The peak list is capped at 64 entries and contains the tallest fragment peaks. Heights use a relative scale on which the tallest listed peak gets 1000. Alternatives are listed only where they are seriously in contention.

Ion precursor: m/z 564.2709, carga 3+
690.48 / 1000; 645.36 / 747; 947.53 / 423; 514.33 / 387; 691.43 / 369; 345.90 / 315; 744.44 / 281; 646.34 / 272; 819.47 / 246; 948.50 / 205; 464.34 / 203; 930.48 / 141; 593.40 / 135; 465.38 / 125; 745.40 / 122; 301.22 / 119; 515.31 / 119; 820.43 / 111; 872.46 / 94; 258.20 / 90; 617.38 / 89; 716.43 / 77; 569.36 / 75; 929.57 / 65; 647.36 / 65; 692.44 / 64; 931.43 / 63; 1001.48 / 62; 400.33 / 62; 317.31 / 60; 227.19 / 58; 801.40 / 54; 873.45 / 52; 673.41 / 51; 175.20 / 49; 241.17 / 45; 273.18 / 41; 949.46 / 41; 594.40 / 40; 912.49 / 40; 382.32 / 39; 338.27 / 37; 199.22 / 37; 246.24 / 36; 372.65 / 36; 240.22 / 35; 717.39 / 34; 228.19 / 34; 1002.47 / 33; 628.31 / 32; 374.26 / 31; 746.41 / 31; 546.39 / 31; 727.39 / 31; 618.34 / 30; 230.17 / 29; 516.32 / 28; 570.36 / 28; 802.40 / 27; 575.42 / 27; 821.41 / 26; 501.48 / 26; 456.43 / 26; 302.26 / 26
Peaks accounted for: y1 +R = 175.20, y2 +A = 246.24, y3 +A = 317.31, y4 +F = 464.34, y5 +E = 593.40, y6 +P = 690.48, y6++ = 345.90, y7 +E = 819.47, y8 +Q = 947.53, b2 +HY = 301.22, b3 +V = 400.33, b4 +N = 514.33, b5 +M = 645.36, b6 +V = 744.44, b7 +Q = 872.46, b8 +E = 1001.48, b8++ = 501.48, y5-H2O = 575.42, y6-NH3 = 673.41, y8-NH3 = 930.48, b3-H2O = 382.32, b5-NH3 = 628.31, b6-NH3 = 727.39, a2 = 273.18, a5 = 617.38, b4 13C = 515.31, y5 13C = 594.40, y6 13C = 691.43, b6 13C = 745.40, y7 13C = 820.43, b7 13C = 873.45, y8-NH3 13C = 931.43, y8 13C = 948.50, b8 13C = 1002.47
Suggested sequence: HYVNMVQEPEFAAR, probability 99%
Modifications: none; Formula: C75H111N21O22S; Cleavages seen: 12 of 13; Neutral mass: 1689.791 Da; Order not fixed by the main ion series: H1-Y2

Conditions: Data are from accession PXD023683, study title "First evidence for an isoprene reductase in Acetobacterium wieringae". Sample conditions: organism: enrichment culture (Acetobacterium wieringae and Comamonas sp.); material: cells; medium: H2/bicarbonate minimal medium; treatment: no isoprene; time: 10 days. Digestion protease: trypsin. The peptide ions were fragmented by HCD; the mass spectrometer was Orbitrap Fusion Lumos. Fragment m/z values are accurate only to about 0.5.